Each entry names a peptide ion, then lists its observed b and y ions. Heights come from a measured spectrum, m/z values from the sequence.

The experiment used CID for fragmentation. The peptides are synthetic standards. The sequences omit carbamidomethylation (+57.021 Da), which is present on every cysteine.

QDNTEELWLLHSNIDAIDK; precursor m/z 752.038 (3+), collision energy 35
244.093: 2 [b2], 262.140: 7 [y2], 358.136: 3 [b3], 375.224: 2 [y3], 446.261: 33 [y4], 459.183: 3 [b4]
506.757: 46 [y9²⁺], 561.288: 7 [y5], 563.299: 20 [y10²⁺], 588.226: 3 [b5], 619.841: 90 [y11²⁺], 674.372: 8 [y6]
690.333: 7 [b11²⁺], 712.880: 87 [y12²⁺], 717.269: 2 [b6], 769.422: 64 [y13²⁺], 788.415: 11 [y7], 830.353: 3 [b7]
833.944: 100 [y14²⁺], 847.413: 2 [b14²⁺], 875.447: 26 [y8], 898.465: 71 [y15²⁺], 904.926: 7 [b15²⁺], 940.445: 8 [b16²⁺]
948.989: 31 [y16²⁺], 1006.010: 38 [y17²⁺], 1012.506: 26 [y9], 1016.432: 3 [b8], 1054.500: 13 [b18²⁺], 1063.524: 15 [y18²⁺]
1125.590: 7 [y10], 1242.600: 2 [b10]

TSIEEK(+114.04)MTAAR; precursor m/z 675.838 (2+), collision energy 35
246.156: 20 [y2], 302.171: 4 [b3], 317.193: 34 [y3], 396.213: 2 [y6²⁺], 401.701: 1 [b6²⁺], 418.241: 59 [y4]
431.214: 15 [b4], 460.735: 6 [y7²⁺], 517.745: 2 [b8²⁺], 525.256: 16 [y8²⁺], 549.281: 62 [y5], 553.263: 2 [b9²⁺]
560.256: 9 [b5], 581.798: 100 [y9²⁺], 588.782: 6 [b10²⁺], 625.314: 17 [y10²⁺], 791.419: 54 [y6], 802.394: 27 [b6]
920.462: 62 [y7], 933.435: 22 [b7], 1034.482: 20 [b8], 1049.504: 60 [y8], 1105.519: 17 [b9], 1162.589: 7 [y9]
1176.557: 16 [b10]

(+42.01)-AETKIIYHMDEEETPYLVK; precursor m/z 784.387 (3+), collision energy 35
243.098: 4 [b2], 246.181: 3 [y2], 261.668: 2 [y4²⁺], 310.194: 2 [y5²⁺], 344.145: 13 [b3], 359.265: 8 [y3]
425.239: 4 [y7²⁺], 431.239: 3 [b7²⁺], 472.240: 5 [b4], 489.761: 4 [y8²⁺], 499.769: 46 [b8²⁺], 522.329: 5 [y4]
565.289: 13 [b9²⁺], 585.324: 21 [b5], 619.381: 58 [y5], 622.803: 58 [b10²⁺], 677.316: 8 [y11²⁺], 687.324: 22 [b11²⁺]
698.408: 24 [b6], 720.429: 44 [y6], 745.845: 64 [y12²⁺], 751.845: 45 [b12²⁺], 816.367: 19 [b13²⁺], 827.377: 38 [y13²⁺]
849.472: 65 [y7], 861.472: 26 [b7], 866.890: 23 [b14²⁺], 883.919: 38 [y14²⁺], 915.417: 4 [b15²⁺], 940.461: 100 [y15²⁺]
978.514: 39 [y8], 996.948: 37 [b16²⁺], 998.531: 29 [b8], 1004.508: 38 [y16²⁺], 1053.490: 29 [b17²⁺], 1055.032: 21 [y17²⁺]
1103.025: 9 [b18²⁺], 1107.557: 32 [y9], 1119.554: 4 [y18²⁺], 1129.571: 3 [b9], 1222.584: 63 [y10], 1244.598: 3 [b10]
1353.624: 28 [y11], 1373.641: 2 [b11], 1490.683: 2 [y12], 1502.683: 1 [b12], 1631.726: 2 [b13], 1732.773: 3 [b14]

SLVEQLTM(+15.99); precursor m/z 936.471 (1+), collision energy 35
267.101: 4 [y2], 300.192: 3 [b3], 380.185: 11 [y3], 429.234: 7 [b4], 508.244: 24 [y4], 557.293: 22 [b5]
637.286: 22 [y5], 670.377: 100 [b6], 736.355: 29 [y6], 771.425: 74 [b7]

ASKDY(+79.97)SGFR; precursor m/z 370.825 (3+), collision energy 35
159.076: 6 [b2], 175.119: 6 [y1], 190.108: 2 [y3²⁺], 201.603: 3 [b4²⁺], 233.624: 9 [y4²⁺], 287.171: 35 [b3]
322.187: 15 [y2], 323.118: 29 [b5²⁺], 355.139: 8 [y5²⁺], 379.209: 37 [y3], 395.144: 3 [b7²⁺], 402.198: 5 [b4]
412.652: 3 [y6²⁺], 466.241: 28 [y4], 468.679: 2 [b8²⁺], 476.700: 47 [y7²⁺], 520.216: 100 [y8²⁺], 645.228: 5 [b5]
709.271: 1 [y5]

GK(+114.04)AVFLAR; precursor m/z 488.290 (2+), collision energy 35
175.119: 5 [y1], 246.156: 11 [y2], 300.167: 25 [b2], 359.240: 14 [y3], 371.204: 22 [b3], 401.235: 1 [b7²⁺]
459.780: 14 [y7²⁺], 470.272: 28 [b4], 506.309: 47 [y4], 605.377: 50 [y5], 617.341: 9 [b5], 676.414: 100 [y6]
730.425: 9 [b6], 801.462: 7 [b7]

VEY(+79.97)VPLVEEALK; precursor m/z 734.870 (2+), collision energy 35
229.118: 4 [b2], 331.234: 1 [y3], 401.239: 1 [y7²⁺], 460.277: 2 [y4], 472.148: 40 [b3], 571.216: 38 [b4]
589.319: 16 [y5], 668.269: 2 [b5], 685.336: 7 [y11²⁺], 688.388: 7 [y6], 781.353: 4 [b6], 801.472: 2 [y7]
880.422: 11 [b7], 898.524: 100 [y8], 997.593: 14 [y9], 1009.464: 2 [b8], 1138.507: 1 [b9], 1209.544: 1 [b10]
1240.622: 27 [y10], 1322.628: 2 [b11]

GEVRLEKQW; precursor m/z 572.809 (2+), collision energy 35
187.071: 2 [b2], 205.097: 6 [y1], 333.156: 9 [y2], 406.735: 3 [b7²⁺], 430.243: 2 [y6²⁺], 442.241: 6 [b4]
461.251: 51 [y3], 470.764: 80 [b8²⁺], 479.777: 100 [y7²⁺], 544.298: 2 [y8²⁺], 555.325: 24 [b5], 590.293: 1 [y4]
684.367: 27 [b6], 703.377: 3 [y5], 812.462: 84 [b7], 859.478: 2 [y6], 940.521: 11 [b8], 958.547: 3 [y7]

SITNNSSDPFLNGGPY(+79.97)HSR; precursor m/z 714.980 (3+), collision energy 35
262.151: 1 [y2], 302.171: 4 [b3], 370.150: 1 [y5²⁺], 398.661: 2 [y6²⁺], 399.210: 4 [y3], 416.214: 2 [b4]
427.171: 5 [y7²⁺], 484.193: 4 [y8²⁺], 530.257: 5 [b5], 540.735: 3 [y9²⁺], 614.269: 4 [y10²⁺], 617.289: 3 [b6]
642.240: 35 [y4], 662.795: 27 [y11²⁺], 704.321: 43 [b7], 720.309: 2 [y12²⁺], 739.292: 3 [y5], 763.825: 35 [y13²⁺]
796.314: 1 [y6], 807.341: 35 [y14²⁺], 819.348: 4 [b8], 853.335: 2 [y7], 864.362: 27 [y15²⁺], 916.401: 3 [b9]
921.384: 33 [y16²⁺], 941.394: 5 [b17²⁺], 967.378: 2 [y8], 971.908: 100 [y17²⁺], 984.910: 1 [b18²⁺], 1324.583: 1 [y11]

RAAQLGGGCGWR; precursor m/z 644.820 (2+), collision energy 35
228.146: 2 [b2], 299.183: 6 [b3], 327.688: 6 [b7²⁺], 346.650: 1 [y6²⁺], 356.198: 2 [b8²⁺], 361.198: 3 [y2]
375.161: 2 [y7²⁺], 418.220: 8 [y3], 427.241: 14 [b4], 436.214: 1 [b9²⁺], 464.725: 3 [b10²⁺], 495.732: 6 [y9²⁺]
531.251: 4 [y10²⁺], 540.325: 19 [b5], 557.764: 6 [b11²⁺], 566.769: 4 [y11²⁺], 578.250: 4 [y4], 597.347: 13 [b6]
635.272: 100 [y5], 654.368: 7 [b7], 692.293: 6 [y6], 711.390: 9 [b8], 749.315: 24 [y7], 862.399: 15 [y8]
871.420: 21 [b9], 928.442: 33 [b10], 990.457: 6 [y9], 1061.495: 19 [y10], 1114.521: 31 [b11], 1132.532: 32 [y11]

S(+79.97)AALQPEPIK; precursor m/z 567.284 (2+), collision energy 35
239.043: 3 [b2], 260.197: 1 [y2], 292.176: 1 [y5²⁺], 310.080: 53 [b3], 357.250: 14 [y3], 412.747: 4 [y7²⁺]
423.164: 28 [b4], 448.266: 5 [y8²⁺], 486.292: 2 [y4], 551.223: 40 [b5], 583.345: 100 [y5], 711.404: 52 [y6]
777.318: 10 [b7], 824.488: 30 [y7], 895.525: 7 [y8], 987.455: 5 [b9]

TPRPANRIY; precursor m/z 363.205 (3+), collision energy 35
182.081: 3 [y1], 262.153: 1 [b5²⁺], 397.225: 3 [b7²⁺], 445.254: 14 [y7²⁺], 453.767: 6 [b8²⁺], 493.780: 100 [y8²⁺]
565.309: 2 [y4]

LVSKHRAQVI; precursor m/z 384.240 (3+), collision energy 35
132.102: 4 [y1], 213.160: 6 [b2], 362.217: 2 [y6²⁺], 460.775: 8 [b8²⁺], 469.780: 90 [y8²⁺], 510.309: 100 [b9²⁺]
519.314: 24 [y9²⁺], 723.426: 1 [y6]